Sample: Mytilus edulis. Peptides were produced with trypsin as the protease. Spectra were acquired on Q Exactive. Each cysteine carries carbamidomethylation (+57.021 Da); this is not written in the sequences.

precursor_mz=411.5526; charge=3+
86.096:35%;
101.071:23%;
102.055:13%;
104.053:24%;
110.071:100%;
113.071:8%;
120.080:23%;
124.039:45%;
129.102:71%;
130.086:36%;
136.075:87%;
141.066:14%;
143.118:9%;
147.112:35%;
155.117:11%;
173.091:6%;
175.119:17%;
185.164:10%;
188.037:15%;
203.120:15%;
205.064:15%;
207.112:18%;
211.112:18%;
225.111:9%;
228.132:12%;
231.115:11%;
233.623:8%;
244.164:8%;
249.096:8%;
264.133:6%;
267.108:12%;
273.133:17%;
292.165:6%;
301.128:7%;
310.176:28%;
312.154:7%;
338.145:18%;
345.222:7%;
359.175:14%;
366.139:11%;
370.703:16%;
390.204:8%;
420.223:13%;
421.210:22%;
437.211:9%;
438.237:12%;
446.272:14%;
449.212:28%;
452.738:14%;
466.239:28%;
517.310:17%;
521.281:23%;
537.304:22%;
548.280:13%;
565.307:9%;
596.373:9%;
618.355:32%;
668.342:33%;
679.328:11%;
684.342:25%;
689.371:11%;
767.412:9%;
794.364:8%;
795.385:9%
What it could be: {"KAEHVMVQYK": 0.99}
Elemental formula: C55H89N15O15S
Theoretical neutral mass: 1231.6383 Da
Cleavages seen: 7 of 9
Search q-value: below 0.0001
Protein's organism: Mytilus edulis
Annotation:
86.096:35% ?;
101.071:23% imm(Q);
102.055:13% imm(E);
104.053:24% imm(M);
110.071:100% imm(H);
113.071:8% ?;
120.080:23% ?;
124.039:45% ?;
129.102:71% y1-H2O;
130.086:36% y1-NH3;
136.075:87% imm(Y);
141.066:14% ?;
143.118:9% ?;
147.112:35% y1;
155.117:11% ?;
173.091:6% ?;
175.119:17% ?;
185.164:10% ?;
188.037:15% ?;
203.120:15% internal VM-CO;
205.064:15% ?;
207.112:18% ?;
211.112:18% ?;
225.111:9% b4-NH3 2+;
228.132:12% internal VQ;
231.115:11% internal VM;
233.623:8% b4 2+;
244.164:8% ?;
249.096:8% internal EH-H2O;
264.133:6% ?;
267.108:12% internal EH;
273.133:17% ?;
292.165:6% y2-H2O;
301.128:7% ?;
310.176:28% y2;
312.154:7% b3-NH3;
338.145:18% internal AEH;
345.222:7% ?;
359.175:14% internal MVQ;
366.139:11% ?;
370.703:16% ?;
390.204:8% ?;
420.223:13% y3-H2O;
421.210:22% y3-NH3;
437.211:9% internal AEHV;
438.237:12% y3;
446.272:14% ?;
449.212:28% b4-NH3;
452.738:14% y7 2+;
466.239:28% b4;
517.310:17% ?;
521.281:23% ?;
537.304:22% y4;
548.280:13% b5-NH3;
565.307:9% b5;
596.373:9% ?;
618.355:32% ?;
668.342:33% y5;
679.328:11% b6-NH3;
684.342:25% ?;
689.371:11% ?;
767.412:9% y6;
794.364:8% ?;
795.385:9% ?